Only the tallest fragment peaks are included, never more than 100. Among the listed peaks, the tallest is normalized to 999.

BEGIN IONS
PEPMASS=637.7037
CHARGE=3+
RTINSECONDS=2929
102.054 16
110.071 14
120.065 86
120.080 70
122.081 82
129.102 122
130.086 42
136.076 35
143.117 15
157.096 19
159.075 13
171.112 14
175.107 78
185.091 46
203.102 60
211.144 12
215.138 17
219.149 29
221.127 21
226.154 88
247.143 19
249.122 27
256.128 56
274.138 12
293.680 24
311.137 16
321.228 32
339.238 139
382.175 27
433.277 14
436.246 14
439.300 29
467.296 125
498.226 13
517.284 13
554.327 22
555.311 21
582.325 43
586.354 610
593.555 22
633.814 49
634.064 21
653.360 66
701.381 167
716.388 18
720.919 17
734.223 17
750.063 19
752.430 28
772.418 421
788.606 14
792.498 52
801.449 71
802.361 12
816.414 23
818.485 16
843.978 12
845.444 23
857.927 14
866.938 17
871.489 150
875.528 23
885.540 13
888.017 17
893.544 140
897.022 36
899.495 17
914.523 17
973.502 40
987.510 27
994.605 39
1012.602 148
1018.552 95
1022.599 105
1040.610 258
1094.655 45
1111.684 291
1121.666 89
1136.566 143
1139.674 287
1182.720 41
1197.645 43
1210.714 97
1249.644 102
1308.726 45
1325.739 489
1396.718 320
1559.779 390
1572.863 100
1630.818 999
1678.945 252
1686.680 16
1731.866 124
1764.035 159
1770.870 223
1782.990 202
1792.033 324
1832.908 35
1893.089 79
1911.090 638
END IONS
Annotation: y(1) 120.065, y(6) 586.354, y(6)++ 293.680, y(7) 701.381, y(8) 772.418, y(9) 871.489, y(9)++ 436.246, y(10) 1018.552, y(15) 1572.863, y(17) 1782.990, b(2) 226.154, b(3) 339.238, b(7) 792.498, b(8) 893.544, b(9) 1040.610, b(10) 1139.674, b(11) 1210.714, b(12) 1325.739, b(16) 1678.945, b(17) 1792.033, y(1)-H2O 102.054, y(2)-H2O 215.138, b(3)-H2O 321.228, b(8)-H2O 875.528, b(9)-H2O 1022.599, b(10)-H2O 1121.666, b(12)-NH3 1308.726, a(10) 1111.684, a(11) 1182.720, a(17) 1764.035, precursor 1911.090, int(VA-CO) 143.117, int(VA) 171.112, int(PL) 211.144, int(FV-CO) 219.149, int(TF-CO) 221.127, int(FV) 247.143, int(TF) 249.122, int(PKAGI) 467.296, int(PKDLT) 555.311, imm(F) 120.080
Candidates:
#1 KPLPKDLTFVADPKAGIT, 0.99
Mods: none
Formula: C89H147N21O25
Monoisotopic mass: 1910.0877 Da
Mass error: +0.8 ppm
Share of listed intensity explained: 59%
Bonds covered: 11 of 17
Organism: Bos taurus
Order not shown by the fragments: P4-L7, P13-G16

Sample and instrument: Organism: Bos taurus. No digest: the peptides were measured without adding a protease.